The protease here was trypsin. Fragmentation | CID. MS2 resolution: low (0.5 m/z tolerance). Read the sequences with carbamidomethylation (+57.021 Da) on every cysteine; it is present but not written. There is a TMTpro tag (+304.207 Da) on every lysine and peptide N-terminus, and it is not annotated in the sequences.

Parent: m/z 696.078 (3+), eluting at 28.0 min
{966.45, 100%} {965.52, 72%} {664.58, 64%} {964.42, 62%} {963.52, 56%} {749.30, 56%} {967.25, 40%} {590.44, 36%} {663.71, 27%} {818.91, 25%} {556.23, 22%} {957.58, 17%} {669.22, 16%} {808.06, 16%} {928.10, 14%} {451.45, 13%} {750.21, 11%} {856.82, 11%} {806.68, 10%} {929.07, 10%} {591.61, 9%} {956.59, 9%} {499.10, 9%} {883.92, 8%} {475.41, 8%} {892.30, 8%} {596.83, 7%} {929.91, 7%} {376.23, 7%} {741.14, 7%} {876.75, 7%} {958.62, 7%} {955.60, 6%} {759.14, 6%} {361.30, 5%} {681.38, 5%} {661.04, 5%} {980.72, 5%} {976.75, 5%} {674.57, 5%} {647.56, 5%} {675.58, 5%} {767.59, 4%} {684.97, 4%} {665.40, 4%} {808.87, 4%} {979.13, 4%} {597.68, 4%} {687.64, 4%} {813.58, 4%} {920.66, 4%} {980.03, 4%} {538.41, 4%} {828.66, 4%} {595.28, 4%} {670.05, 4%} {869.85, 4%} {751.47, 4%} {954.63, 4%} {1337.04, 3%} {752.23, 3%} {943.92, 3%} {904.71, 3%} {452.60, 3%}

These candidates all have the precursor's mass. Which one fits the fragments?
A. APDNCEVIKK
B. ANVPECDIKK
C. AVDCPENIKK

AVDCPENIKK, candidate C.

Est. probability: 99%
Fragment ions:
- 451.45: y_1+
- 452.60: y_1+ iso1
- 475.41: b_2+
- 499.10: y_3++
- 556.23: y_4++
- 590.44: b_3+
- 591.61: b_3+ iso1
- 669.22: y_6++
- 749.30: y_7++
- 806.68: y_8++
- 818.91: b_9++
- 1337.04: y_6+